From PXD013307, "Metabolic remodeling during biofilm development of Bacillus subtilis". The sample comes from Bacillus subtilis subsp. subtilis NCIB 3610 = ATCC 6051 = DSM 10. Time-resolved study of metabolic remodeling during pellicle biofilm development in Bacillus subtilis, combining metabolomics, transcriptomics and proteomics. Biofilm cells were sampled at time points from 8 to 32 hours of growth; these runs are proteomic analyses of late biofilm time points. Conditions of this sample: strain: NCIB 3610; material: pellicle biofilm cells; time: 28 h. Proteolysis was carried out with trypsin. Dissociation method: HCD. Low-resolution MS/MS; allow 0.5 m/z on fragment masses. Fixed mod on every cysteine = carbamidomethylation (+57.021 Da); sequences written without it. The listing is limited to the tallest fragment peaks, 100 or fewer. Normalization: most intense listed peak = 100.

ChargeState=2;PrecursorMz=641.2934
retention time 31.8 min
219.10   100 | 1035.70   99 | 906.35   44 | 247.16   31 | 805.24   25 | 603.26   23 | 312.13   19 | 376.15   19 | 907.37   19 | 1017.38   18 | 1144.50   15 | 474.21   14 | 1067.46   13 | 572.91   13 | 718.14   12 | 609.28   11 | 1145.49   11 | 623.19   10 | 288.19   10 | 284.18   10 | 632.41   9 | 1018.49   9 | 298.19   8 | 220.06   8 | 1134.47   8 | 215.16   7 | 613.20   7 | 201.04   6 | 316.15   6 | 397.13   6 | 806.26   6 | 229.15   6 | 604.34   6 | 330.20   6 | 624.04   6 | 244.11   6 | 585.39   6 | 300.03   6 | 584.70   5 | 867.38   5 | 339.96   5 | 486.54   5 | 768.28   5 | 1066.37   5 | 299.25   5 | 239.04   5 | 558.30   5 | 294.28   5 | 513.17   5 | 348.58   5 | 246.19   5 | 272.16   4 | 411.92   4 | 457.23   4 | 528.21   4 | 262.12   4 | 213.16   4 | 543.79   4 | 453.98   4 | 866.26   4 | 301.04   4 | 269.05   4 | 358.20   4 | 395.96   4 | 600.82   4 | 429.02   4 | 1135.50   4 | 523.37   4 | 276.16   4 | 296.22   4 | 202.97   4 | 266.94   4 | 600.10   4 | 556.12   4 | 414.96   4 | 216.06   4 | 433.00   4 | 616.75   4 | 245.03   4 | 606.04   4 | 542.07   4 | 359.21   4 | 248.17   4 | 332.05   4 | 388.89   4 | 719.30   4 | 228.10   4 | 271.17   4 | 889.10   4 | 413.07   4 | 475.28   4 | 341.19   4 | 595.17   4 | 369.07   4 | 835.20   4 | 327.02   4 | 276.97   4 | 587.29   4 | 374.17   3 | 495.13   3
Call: M(ox)VETSDEWIR
ID confidence: secure, 99%
Modifications: oxidation on M1
Chemical formula: C54H84N14O20S
Share of listed intensity explained: 53%
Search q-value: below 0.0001
Protein match: Beta-ketoacyl-[acyl-carrier-protein] synthase III 1 (fabHA, O34746)
Fragment ions: a2 at 219.10; y8 at 1035.70; y7 at 906.35; b2 at 247.16; y6 at 805.24; y4 at 603.26; b3 at 376.15; y7 iso1 at 907.37; y8-H2O at 1017.38; y3 at 474.21; y5 at 718.14; y2 at 288.19; precursor-H2O++ at 632.41; y8-H2O iso1 at 1018.49; y9 at 1134.47; y6 iso1 at 806.26; y4 iso1 at 604.34; y3-NH3 at 457.23; b3-H2O at 358.20; y9 iso1 at 1135.50; y5 iso1 at 719.30; y3 iso1 at 475.28